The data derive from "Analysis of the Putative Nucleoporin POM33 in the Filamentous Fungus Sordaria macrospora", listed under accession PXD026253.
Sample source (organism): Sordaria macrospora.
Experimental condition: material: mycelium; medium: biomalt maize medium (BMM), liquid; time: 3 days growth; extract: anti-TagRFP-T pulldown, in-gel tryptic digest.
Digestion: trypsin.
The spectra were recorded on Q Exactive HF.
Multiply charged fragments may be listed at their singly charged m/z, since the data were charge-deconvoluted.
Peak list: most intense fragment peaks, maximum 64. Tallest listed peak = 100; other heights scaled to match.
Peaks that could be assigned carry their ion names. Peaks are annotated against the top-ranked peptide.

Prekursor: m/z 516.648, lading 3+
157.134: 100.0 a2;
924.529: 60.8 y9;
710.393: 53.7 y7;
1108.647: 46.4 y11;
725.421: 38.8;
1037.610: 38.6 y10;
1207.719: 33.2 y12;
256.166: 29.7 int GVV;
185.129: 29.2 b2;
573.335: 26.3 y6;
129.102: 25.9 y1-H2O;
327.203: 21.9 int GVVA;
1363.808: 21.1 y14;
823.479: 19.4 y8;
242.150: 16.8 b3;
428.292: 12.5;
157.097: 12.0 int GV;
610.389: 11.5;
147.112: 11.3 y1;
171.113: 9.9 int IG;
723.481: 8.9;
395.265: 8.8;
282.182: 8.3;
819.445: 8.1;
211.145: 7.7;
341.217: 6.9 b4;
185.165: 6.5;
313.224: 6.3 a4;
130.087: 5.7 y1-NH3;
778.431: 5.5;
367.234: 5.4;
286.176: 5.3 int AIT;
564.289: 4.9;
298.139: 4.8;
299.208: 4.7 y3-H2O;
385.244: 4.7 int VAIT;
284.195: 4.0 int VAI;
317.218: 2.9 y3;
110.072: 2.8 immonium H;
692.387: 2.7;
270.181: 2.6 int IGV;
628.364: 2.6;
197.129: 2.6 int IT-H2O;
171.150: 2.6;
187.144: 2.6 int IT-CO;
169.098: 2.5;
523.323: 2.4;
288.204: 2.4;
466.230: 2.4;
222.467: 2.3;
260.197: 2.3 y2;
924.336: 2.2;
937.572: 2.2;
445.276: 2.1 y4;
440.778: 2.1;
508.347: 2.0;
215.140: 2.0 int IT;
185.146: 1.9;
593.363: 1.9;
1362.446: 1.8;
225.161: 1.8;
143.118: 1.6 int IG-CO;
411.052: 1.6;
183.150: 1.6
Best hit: AIGVVAITLHGAQGLK
Confidence in the match: high, 99%
Chemical formula: C70H122N20O19; Monoisotopic mass: 1546.9195 Da; Share of listed intensity explained: 78%; Bonds covered: 13 of 15; Source protein: Tricalbin (SMACR_02980, A0A8S8ZX74); Protein positions: 429-444; Species: Sordaria macrospora; Precursor neutral mass: 1546.922 Da; Stretches of unproven order: A1-I2, G11-A12